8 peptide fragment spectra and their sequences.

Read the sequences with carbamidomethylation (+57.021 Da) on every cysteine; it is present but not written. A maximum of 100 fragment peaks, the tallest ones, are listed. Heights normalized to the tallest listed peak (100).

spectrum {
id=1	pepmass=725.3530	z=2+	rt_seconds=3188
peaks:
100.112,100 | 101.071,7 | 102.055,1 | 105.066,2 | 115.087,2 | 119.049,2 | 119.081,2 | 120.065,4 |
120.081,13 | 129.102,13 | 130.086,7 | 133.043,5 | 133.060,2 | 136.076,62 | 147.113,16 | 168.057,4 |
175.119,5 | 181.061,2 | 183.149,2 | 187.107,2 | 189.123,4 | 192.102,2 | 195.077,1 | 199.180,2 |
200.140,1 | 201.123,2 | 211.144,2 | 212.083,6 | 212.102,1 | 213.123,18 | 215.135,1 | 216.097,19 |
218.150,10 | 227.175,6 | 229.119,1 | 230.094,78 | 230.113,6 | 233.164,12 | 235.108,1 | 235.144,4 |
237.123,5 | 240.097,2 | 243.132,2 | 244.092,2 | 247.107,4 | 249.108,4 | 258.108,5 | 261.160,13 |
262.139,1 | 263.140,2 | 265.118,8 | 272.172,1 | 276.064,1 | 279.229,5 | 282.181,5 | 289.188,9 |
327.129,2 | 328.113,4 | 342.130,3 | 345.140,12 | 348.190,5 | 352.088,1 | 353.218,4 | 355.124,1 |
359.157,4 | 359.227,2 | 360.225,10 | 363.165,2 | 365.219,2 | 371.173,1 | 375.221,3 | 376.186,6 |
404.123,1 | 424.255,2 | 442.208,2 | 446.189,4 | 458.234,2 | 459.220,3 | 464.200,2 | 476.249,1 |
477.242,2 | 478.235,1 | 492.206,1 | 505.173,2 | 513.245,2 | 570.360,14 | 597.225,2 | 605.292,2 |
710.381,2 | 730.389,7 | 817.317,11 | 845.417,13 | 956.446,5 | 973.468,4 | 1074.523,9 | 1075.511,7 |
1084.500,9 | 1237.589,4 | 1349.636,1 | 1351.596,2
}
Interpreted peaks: y1 +K 147.11; y2 +A 218.15; y3 +A 289.19; y4 +A 360.23; y6 +PL 570.36; y7 +C 730.39; y8 +D 845.42; y9 +Q 973.47; y10 +T 1074.52; y11 +Y 1237.59; b2 +(ac)-AV 213.12; b3 +Y 376.19; b5 +TQ 605.29; y1-H2O 129.10; y1-NH3 130.09; y2-H2O 200.14; y2-NH3 201.12; y9-NH3 956.45; y9-H2O(2+) 478.24; b4-H2O 459.22; a3 348.19; PLA internal 282.18; TQD-H2O internal 327.13; TQD internal 345.14; PLAA internal 353.22; CPL internal 371.17; QDC internal 404.12; PLAAA internal 424.26; CPLA internal 442.21; TQDC internal 505.17; Imm-Q 101.07; Imm-C(cam) 133.04; Imm-Y 136.08
Rank 1: (ac)-AVYTQDCPLAAAK, very strong

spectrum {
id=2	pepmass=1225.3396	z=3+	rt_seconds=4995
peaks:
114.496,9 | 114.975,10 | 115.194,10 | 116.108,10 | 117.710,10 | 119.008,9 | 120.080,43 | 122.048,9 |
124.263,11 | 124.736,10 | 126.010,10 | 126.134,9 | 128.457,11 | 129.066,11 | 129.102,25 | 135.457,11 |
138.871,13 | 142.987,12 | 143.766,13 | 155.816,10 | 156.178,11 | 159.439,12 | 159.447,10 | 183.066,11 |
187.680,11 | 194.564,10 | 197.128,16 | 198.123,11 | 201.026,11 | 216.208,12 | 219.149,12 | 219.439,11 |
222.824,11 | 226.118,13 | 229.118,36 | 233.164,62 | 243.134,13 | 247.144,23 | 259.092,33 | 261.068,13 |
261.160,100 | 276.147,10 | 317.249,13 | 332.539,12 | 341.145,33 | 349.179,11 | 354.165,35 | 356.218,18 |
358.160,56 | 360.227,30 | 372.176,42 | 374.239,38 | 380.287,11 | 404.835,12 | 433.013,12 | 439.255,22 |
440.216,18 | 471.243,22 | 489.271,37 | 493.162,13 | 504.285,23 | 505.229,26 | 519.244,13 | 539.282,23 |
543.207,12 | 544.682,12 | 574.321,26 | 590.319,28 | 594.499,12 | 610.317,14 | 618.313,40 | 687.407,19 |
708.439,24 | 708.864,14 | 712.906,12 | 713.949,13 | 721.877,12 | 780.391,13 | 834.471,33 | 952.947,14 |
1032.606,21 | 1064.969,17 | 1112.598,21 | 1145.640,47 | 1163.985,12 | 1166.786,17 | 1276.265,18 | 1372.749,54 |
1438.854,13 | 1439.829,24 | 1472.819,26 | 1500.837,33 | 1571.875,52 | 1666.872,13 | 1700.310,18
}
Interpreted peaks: y3 +LNK 374.24; y5 +AE 574.32; y6 +L 687.41; y7 +F 834.47; y9 +VV 1032.61; y13 1372.75; b2 +LF 261.16; b3 +V 360.23; b4 +E 489.27; b5 +E 618.31; y1-H2O 129.10; a2 233.16; a5 590.32; APG internal 226.12; PQD internal 341.15; EEI-H2O internal 354.17; EII internal 356.22; VEE internal 358.16; EEI internal 372.18; EIPV internal 439.26; PGADV internal 440.22; VEEI internal 471.24; FVEE internal 505.23; PGADVV internal 539.28; PVEIIR internal 708.44; Imm-F 120.08
Rank 1: LFVEEIPVEIIRPPQDILEAPGADVVFLAELNK, strong

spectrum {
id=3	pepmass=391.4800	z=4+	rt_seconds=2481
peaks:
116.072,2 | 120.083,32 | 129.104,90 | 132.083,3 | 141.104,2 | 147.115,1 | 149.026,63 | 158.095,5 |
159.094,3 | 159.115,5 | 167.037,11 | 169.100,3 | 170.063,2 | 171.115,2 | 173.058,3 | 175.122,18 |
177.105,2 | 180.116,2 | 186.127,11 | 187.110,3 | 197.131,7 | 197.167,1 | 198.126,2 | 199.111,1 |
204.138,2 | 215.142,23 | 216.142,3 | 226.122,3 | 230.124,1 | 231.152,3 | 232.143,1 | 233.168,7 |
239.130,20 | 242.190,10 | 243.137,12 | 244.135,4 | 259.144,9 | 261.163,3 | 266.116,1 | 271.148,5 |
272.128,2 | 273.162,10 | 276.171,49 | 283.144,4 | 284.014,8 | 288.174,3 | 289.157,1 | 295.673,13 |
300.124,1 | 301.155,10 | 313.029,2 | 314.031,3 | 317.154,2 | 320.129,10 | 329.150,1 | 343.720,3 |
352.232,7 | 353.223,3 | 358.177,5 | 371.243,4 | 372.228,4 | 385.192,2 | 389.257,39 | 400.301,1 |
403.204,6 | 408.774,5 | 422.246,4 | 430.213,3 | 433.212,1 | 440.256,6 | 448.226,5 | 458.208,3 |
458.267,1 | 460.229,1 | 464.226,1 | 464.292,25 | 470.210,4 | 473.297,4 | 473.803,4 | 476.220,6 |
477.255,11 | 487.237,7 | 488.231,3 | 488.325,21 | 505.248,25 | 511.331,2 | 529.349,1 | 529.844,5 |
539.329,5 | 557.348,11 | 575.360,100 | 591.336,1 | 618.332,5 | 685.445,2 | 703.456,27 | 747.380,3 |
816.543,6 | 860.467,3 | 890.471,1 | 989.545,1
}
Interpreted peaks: y1 +R 175.12; y2 +T 276.17; y3 +L 389.26; y4 +V 488.33; y5 +S 575.36; y6 +K 703.46; y6(2+) 352.23; y7 +L 816.54; y7(2+) 408.77; y8(2+) +E 473.30; y9(2+) +L 529.84; b2 +GK 186.13; b3 +D 301.16; b4 +G 358.18; b5 +F 505.25; b6 +L 618.33; b7 +E 747.38; b8 +L 860.47; y1-NH3 158.10; y2-NH3 259.14; y3-H2O 371.24; y3-NH3 372.23; y5-H2O 557.35; y6-H2O 685.45; y6-NH3(2+) 343.72; y8-H2O(2+) 464.29; b2-NH3 169.10; b3-H2O 283.14; b5-H2O 487.24; a3 273.16; a5 477.26; SV-CO internal 159.12; DG internal 173.06; SV internal 187.11; LT-H2O internal 197.13; LT internal 215.14; FL-CO internal 233.17; LK internal 242.19; LE internal 243.14; KD internal 244.14; FL internal 261.16; DGF internal 320.13; DGFL internal 433.21; KDGF internal 448.23; ELKS internal 458.27; Imm-F 120.08
Rank 1: GKDGFLELKSVLTR, very strong

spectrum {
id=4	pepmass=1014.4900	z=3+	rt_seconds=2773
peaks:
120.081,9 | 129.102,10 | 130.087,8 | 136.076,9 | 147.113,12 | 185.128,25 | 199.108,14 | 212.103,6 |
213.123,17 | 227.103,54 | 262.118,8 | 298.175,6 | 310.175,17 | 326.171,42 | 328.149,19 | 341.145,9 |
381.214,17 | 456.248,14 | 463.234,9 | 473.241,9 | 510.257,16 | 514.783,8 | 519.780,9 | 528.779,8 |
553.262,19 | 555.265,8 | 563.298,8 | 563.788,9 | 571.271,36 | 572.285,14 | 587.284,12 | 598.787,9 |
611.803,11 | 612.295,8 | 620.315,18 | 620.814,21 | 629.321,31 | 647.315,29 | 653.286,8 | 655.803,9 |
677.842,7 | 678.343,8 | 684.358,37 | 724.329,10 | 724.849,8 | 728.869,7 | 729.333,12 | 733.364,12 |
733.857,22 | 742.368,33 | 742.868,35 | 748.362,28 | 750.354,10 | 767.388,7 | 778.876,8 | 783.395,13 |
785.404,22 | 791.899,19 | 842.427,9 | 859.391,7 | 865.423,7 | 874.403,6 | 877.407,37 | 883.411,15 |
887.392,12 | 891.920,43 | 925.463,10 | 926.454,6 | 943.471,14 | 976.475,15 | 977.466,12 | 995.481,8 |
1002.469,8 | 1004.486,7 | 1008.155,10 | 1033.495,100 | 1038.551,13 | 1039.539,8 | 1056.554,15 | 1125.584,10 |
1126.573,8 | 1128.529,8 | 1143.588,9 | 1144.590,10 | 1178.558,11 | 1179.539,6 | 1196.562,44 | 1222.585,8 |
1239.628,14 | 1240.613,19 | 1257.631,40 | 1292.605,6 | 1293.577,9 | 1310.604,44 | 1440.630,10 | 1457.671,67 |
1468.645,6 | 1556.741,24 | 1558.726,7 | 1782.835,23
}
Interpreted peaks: y1 +K 147.11; y2 +Y 310.18; y3 +A 381.21; y4 +E 510.26; y5 +H 647.32; y6 +T 748.36; y7 +E 877.41; y8 +V 976.48; y9 +G 1033.50; y10 +Y 1196.56; y10(2+) 598.79; y11 +N 1310.60; y11(2+) 655.80; y12 +F 1457.67; y12(2+) 729.33; y13 +V 1556.74; y13(2+) 778.88; y15 +PE 1782.84; y15(2+) 891.92; y21(2+) 1178.56; y23(2+) +DI 1292.61; y1-H2O 129.10; y1-NH3 130.09; y7-H2O 859.39; y10-NH3 1179.54; y11-NH3 1293.58; y15-NH3(2+) 883.41; PEV internal 326.17; NPE internal 341.15; PEVF internal 473.24; PEVFN internal 587.28; Imm-F 120.08; Imm-Y 136.08
Rank 1: (ac)-ATDKDITGTLSNPEVFNYGVETHEAYK, strong

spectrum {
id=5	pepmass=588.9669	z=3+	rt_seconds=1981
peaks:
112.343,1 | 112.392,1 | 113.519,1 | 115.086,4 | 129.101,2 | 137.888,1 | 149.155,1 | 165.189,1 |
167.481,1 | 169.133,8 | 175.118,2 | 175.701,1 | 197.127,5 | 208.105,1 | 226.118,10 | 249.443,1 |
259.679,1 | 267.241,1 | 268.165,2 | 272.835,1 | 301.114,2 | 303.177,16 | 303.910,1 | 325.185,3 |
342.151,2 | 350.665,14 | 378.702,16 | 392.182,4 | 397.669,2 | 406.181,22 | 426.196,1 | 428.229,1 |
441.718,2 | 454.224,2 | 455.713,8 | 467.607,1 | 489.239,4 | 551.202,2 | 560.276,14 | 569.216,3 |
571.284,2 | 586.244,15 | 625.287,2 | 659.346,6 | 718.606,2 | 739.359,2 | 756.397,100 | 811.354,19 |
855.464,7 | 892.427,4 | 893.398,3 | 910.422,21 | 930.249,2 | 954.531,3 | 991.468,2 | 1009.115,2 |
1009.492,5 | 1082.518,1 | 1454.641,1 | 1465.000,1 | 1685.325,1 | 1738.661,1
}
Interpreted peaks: y1 +R 175.12; y2 +Q 303.18; y4 +AD 489.24; y5 +A 560.28; y6 +V 659.35; y7 +P 756.40; y7(2+) 378.70; y8 +V 855.46; y9 +V 954.53; b5 586.24; b6(2+) +P 342.15; b7 +Q 811.35; b7(2+) 406.18; b8 +V 910.42; b8(2+) 455.71; b9 +V 1009.49; b5-NH3 569.22; b7-NH3(2+) 397.67; b8-NH3 893.40; VP-CO internal 169.13; VP internal 197.13; QP internal 226.12; PVA internal 268.17; DGQ internal 301.11; PQV internal 325.19; PVAAD internal 454.22
Rank 1: (ac)-DKDGQPQVVPVAADQR, very strong

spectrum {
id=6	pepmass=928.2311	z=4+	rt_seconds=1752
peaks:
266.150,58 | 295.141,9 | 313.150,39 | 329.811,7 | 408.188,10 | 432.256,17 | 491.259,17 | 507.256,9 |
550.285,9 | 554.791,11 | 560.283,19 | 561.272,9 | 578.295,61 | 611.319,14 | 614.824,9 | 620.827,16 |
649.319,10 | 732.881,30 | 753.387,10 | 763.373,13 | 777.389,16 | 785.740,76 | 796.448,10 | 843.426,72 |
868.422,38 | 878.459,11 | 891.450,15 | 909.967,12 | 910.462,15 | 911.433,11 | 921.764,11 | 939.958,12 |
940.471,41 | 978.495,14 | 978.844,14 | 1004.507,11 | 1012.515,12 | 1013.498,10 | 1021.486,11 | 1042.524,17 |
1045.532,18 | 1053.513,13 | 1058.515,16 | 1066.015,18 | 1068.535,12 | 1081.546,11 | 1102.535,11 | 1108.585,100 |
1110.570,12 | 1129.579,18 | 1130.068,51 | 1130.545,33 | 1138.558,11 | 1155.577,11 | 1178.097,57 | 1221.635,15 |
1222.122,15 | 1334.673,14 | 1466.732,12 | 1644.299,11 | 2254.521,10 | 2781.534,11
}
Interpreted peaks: y4 432.26; y7 +QHV 796.45; y7(3+) 266.15; y10 +PSQ 1108.59; y10(2+) 554.79; y17(2+) 909.97; y20(2+) +GTL 1045.53; y22(2+) +PA 1129.58; y22(3+) 753.39; y23(2+) +P 1178.10; y23(3+) 785.74; y24(2+) +S 1221.64; y29(2+) 1466.73; b8 777.39; b11 +PPA 1042.52; y11-NH3(2+) 614.82; PQS-H2O internal 295.14; PQS internal 313.15; PPAPQ internal 491.26; PQSPP internal 507.26; y17(2+)+i 910.46
Rank 1: AQPPAPQSPPAPQSPPAGTLSGLSQTHPSQQHVGLSR picked at isotope +1, strong

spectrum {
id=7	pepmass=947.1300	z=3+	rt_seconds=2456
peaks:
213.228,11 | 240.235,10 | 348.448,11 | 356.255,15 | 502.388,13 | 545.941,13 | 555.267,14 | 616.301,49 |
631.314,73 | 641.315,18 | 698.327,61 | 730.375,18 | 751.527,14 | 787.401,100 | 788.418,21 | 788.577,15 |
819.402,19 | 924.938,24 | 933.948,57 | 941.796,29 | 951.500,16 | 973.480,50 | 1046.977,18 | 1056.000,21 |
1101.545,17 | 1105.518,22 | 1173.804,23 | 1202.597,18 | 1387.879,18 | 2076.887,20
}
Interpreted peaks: y6 631.31; y7 +V 730.38; y8 +G 787.40; y9 +W 973.48; y10 +Q 1101.55; y11 +T 1202.60; b5 616.30; b12(2+) 698.33; b14(2+) +LE 819.40; b16(2+) +TQ 933.95; b16-H2O(2+) 924.94; b18-NH3(2+) 1046.98
Rank 1: PIMHHPPNQIDDLETQWGVGSSPQR, strong

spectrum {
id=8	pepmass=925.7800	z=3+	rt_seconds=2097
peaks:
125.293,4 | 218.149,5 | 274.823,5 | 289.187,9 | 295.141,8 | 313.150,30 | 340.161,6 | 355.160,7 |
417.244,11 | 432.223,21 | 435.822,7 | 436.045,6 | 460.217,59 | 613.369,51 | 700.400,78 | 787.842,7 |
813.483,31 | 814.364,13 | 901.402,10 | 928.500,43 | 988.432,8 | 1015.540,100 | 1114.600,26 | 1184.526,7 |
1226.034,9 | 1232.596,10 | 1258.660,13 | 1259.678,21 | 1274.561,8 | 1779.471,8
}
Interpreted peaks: y2 +AK 218.15; y3 +A 289.19; y4 +Q 417.24; y6 +PV 613.37; y7 +S 700.40; y8 +I 813.48; y9 +D 928.50; y10 +S 1015.54; y11 +V 1114.60; y13 +GS 1258.66; b3 +PSQ 313.15; b4 +F 460.22; b7 +PEQ 814.36; b8 +S 901.40; b9 +S 988.43; b12 +SAQ 1274.56; b3-H2O 295.14; a4 432.22; PEQ internal 355.16
Rank 1: PSQFPEQSSSAQQNGSVSDISPVQAAK picked at isotope +1, strong

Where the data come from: Material from Homo sapiens was analysed. Peptides were generated by digestion with trypsin. How were the ions fragmented? By HCD.